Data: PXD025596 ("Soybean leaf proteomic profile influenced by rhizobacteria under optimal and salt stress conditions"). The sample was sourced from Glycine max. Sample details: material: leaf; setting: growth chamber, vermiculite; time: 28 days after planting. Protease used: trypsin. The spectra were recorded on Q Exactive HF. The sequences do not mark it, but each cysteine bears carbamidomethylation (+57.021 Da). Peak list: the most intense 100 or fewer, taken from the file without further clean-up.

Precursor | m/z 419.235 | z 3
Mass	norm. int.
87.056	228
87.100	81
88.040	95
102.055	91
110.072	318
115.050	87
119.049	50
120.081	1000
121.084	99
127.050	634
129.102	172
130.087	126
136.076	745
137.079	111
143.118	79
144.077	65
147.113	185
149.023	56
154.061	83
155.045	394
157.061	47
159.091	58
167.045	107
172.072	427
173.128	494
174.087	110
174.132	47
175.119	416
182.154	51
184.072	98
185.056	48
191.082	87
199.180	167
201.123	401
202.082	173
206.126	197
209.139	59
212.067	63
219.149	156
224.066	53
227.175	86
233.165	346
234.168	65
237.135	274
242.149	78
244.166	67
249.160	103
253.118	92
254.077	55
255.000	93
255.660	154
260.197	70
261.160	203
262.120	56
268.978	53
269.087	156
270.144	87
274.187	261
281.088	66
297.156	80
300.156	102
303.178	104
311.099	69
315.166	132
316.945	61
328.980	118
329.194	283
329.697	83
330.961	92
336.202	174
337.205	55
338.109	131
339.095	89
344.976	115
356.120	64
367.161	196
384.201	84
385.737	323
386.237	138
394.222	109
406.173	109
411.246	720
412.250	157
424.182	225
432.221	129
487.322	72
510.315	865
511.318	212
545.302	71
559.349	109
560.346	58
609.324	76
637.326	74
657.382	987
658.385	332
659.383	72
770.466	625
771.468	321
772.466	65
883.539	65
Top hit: GNNSILFVHVR
Match confidence: very strong, 99%
Formula: C56H90N18O15 | Theoretical neutral mass: 1254.6833 Da
Peak assignments:
- y1, 175.119
- y2, 274.187
- y3, 411.246
- y3²⁺, 206.126
- y4, 510.315
- y4²⁺, 255.660
- y5, 657.382
- y5²⁺, 329.194
- y6, 770.466
- y6²⁺, 385.737
- b2, 172.072
- y3-NH3, 394.222
- b2-H2O, 154.061
- b2-NH3, 155.045
- b3-NH3, 269.087
- b4-NH3, 356.120
- a2, 144.077
- int SI-CO, 173.128
- int NS-CO, 174.087
- int NS-H2O, 184.072
- int IL-CO, 199.180
- int SI, 201.123
- int NS, 202.082
- int VH-CO, 209.139
- int IL, 227.175
- int LF-CO, 233.165
- int VH, 237.135
- int LF, 261.160
- int NSI-H2O, 297.156
- int NSI, 315.166
- int VHV, 336.202
- int FVH, 384.201
- Imm-N, 87.056
- Imm-H, 110.072
- Imm-F, 120.081
- Imm-F iso1, 121.084
- int SI-CO iso1, 174.132
- int LF-CO iso1, 234.168
- y5²⁺ iso1, 329.697
- int VHV iso1, 337.205
- y6²⁺ iso1, 386.237
- y3 iso1, 412.250
- y4 iso1, 511.318
- y5 iso1, 658.385
- y5 iso2, 659.383
- y6 iso1, 771.468
- y6 iso2, 772.466